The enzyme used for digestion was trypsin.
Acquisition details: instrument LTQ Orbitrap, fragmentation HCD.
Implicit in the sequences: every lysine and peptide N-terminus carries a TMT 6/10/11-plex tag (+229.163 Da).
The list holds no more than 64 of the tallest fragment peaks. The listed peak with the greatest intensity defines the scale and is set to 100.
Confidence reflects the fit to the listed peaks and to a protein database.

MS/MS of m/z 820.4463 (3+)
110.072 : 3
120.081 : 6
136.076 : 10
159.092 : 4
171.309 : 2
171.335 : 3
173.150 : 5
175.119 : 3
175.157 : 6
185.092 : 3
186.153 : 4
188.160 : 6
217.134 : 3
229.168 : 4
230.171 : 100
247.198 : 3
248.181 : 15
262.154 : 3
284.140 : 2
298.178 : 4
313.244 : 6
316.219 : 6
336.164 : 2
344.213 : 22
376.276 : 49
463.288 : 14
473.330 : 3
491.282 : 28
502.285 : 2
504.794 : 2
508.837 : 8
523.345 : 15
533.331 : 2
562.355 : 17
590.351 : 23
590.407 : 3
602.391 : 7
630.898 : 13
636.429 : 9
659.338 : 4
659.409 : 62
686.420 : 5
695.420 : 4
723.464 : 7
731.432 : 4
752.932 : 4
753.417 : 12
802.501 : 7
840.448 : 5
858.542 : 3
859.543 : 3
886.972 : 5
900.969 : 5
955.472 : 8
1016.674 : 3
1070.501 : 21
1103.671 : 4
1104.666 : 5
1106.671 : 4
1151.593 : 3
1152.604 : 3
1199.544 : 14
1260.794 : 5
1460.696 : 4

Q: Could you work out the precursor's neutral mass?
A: M = (m/z − 1.00728) × 3 = 2458.317 Da.

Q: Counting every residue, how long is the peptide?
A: It has 14 residues.

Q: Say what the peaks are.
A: 120.081 -> Imm-F | 136.076 -> Imm-Y | 159.092 -> Imm-W | 230.171 -> cleaved tag | 284.140 -> internal PW | 316.219 -> a1 | 344.213 -> b1 | 376.276 -> y1 | 463.288 -> a2 | 491.282 -> b2 | 508.837 -> y4^2+ | 562.355 -> y2 | 590.351 -> b3 | 602.391 -> internal PFK | 630.898 -> y6^2+ | 659.409 -> y3 | 686.420 -> y7-H2O^2+ | 695.420 -> y7^2+ | 731.432 -> internal EPFK | 752.932 -> y8^2+ | 753.417 -> b4 | 840.448 -> b5 | 900.969 -> b11^2+ | 955.472 -> b6 | 1016.674 -> y4 | 1070.501 -> b7 | 1199.544 -> b8 | 1260.794 -> y6

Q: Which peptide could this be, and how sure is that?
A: NFVYSDDEPFKPWK
Confidence in the match: high